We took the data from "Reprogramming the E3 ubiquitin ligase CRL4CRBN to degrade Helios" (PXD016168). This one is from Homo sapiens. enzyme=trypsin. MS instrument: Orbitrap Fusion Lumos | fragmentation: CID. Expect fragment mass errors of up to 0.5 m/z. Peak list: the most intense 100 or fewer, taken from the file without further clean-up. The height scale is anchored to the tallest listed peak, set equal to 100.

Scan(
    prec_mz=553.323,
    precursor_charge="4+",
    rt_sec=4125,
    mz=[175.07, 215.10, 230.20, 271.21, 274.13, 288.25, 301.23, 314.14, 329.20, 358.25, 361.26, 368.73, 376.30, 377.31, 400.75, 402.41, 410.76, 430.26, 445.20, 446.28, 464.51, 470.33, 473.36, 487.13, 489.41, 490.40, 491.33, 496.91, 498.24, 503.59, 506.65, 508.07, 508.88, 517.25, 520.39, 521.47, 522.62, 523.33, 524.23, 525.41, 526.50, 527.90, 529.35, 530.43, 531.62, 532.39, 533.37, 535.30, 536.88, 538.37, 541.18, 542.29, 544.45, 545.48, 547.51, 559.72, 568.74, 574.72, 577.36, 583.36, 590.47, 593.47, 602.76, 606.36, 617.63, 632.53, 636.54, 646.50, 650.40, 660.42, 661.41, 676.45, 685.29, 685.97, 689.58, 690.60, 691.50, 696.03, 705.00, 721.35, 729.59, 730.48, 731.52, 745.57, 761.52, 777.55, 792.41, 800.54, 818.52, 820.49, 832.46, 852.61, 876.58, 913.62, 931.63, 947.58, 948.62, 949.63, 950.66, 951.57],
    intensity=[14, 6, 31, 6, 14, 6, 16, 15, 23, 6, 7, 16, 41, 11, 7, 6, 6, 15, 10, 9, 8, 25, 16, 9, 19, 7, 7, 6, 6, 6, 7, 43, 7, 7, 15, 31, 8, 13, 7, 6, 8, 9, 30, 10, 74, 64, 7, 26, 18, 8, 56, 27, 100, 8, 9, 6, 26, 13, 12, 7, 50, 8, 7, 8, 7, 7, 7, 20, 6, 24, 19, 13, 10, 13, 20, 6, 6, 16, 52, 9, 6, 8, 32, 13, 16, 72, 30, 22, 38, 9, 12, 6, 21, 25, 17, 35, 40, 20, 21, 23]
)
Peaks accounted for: 358.25 is y1-H2O, 376.30 is y1, 377.31 is y1 13C, 487.13 is b2, 489.41 is y2, 490.40 is y2 13C, 508.07 is b12^3, 541.18 is b13^3, 590.47 is y3, 636.54 is b10^2, 646.50 is y10^2, 650.40 is b3, 689.58 is y4, 690.60 is y4 13C, 696.03 is y11^2 or b11-H2O^2, 705.00 is b11^2, 721.35 is b4, 745.57 is y12^2, 761.52 is b12^2, 820.49 is b5
Peptide matches:
- [TMT6plex]-EQYAVVGHSAHIVTLK[TMT6plex] | 99%
Modified residues: a TMT 6/10/11-plex tag on the N-terminus and a TMT 6/10/11-plex tag on K16
Molecular formula: C95[13C]8H166N24[15N]2O27
Calculated mass: 2209.2625 Da
Intensity explained: 23%
Species: Homo sapiens